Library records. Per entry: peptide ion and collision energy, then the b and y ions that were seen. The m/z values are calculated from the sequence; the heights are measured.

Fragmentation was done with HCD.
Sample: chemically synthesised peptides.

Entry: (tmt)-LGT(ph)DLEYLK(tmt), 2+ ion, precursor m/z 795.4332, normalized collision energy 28
343.2543/35.0 "b1"
376.2757/60.0 "y1"
400.2757/15.0 "b2"
489.3598/25.0 "y2"
581.2897/19.0 "b3"
652.4232/61.0 "y3"
696.3167/50.0 "b4"
781.4657/37.0 "y4"
809.4008/14.0 "b5"
894.5498/81.0 "y5"
938.4434/27.0 "b6"
1009.5767/100.0 "y6"
1101.5067/10.0 "b7"
1214.5907/11.0 "b8"
1247.6122/7.0 "y8"

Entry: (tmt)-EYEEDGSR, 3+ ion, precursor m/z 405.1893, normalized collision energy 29
175.1190/21.0 "y1"
217.6033/3.0 "y4++"
262.1510/6.0 "y2"
319.1725/100.0 "y3"
434.1994/89.0 "y4"
522.2761/64.0 "b2"
563.2420/47.0 "y5"
651.3187/12.0 "b3"
692.2845/26.0 "y6"

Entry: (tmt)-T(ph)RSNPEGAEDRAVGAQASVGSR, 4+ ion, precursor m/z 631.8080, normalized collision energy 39
175.1190/57.0 "y1"
253.1401/2.0 "y5++"
262.1510/8.0 "y2"
284.1463/8.0 "b2++"
319.1725/35.0 "y3"
352.6879/3.0 "y7++"
384.6838/27.0 "b4++"
411.1842/6.0 "b1"
418.2408/21.0 "y4"
466.2514/4.0 "y10++"
497.7314/13.0 "b6++"
505.2729/43.0 "y5"
508.2332/7.0 "b11+++"
526.2422/12.0 "b7++"
561.7607/8.0 "b8++"
576.3100/58.0 "y6"
579.8206/89.0 "y12++"
586.2906/30.0 "y18+++"
624.3049/8.0 "y19+++"
626.2820/14.0 "b9++"
637.3340/80.0 "y13++"
650.3074/18.0 "b16+++"
673.9864/7.0 "b17+++"
683.7955/4.0 "b10++"
701.8553/10.0 "y14++"
702.9971/3.0 "b18+++"
704.3686/41.0 "y7"
705.3493/21.0 "y21+++"
737.3738/16.0 "y15++"
765.8846/100.0 "y16++"
775.4057/14.0 "y8"
830.4059/25.0 "y17++"
832.4272/54.0 "y9"
878.9323/56.0 "y18++"
931.4955/15.0 "y10"
935.9537/8.0 "y19++"
979.4697/9.0 "y20++"
1002.5327/18.0 "y11"

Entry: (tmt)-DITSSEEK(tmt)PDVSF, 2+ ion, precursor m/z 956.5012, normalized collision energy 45
166.0863/2.0 "y1"
253.1183/3.0 "y2"
345.1971/100.0 "b1"
458.2812/20.0 "b2"
559.3289/14.0 "b3"
646.3609/8.0 "b4"
674.8716/2.0 "b8++"
733.3929/6.0 "b5"
780.9115/4.0 "b10++"
862.4355/9.0 "b6"
991.4781/7.0 "b7"

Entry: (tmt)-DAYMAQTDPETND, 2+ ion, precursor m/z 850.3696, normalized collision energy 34
134.0448/1.0 "y1"
248.0877/17.0 "y2"
345.1971/20.0 "b1"
349.1354/24.0 "y3"
416.2343/31.0 "b2"
478.1780/2.0 "y4"
575.2308/38.0 "y5"
579.2976/73.0 "b3"
690.2577/2.0 "y6"
710.3381/81.0 "b4"
781.3752/61.0 "b5"
909.4338/40.0 "b6"
1010.4814/14.0 "b7"
1125.5084/100.0 "b8"
1351.6038/5.0 "b10"

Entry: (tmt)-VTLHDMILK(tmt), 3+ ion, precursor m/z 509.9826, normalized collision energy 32
329.2386/1.0 "b1"
340.7183/13.0 "b4++"
376.2757/19.0 "y1"
398.2318/100.0 "b5++"
430.2863/5.0 "b2"
463.7520/27.0 "b6++"
489.3598/45.0 "y2"
493.2887/3.0 "y6++"
520.2940/7.0 "b7++"
543.3704/22.0 "b3"
602.4438/17.0 "y3"
680.4293/2.0 "b4"
733.4844/11.0 "y4"
795.4562/3.0 "b5"
848.5113/9.0 "y5"
926.4967/1.0 "b6"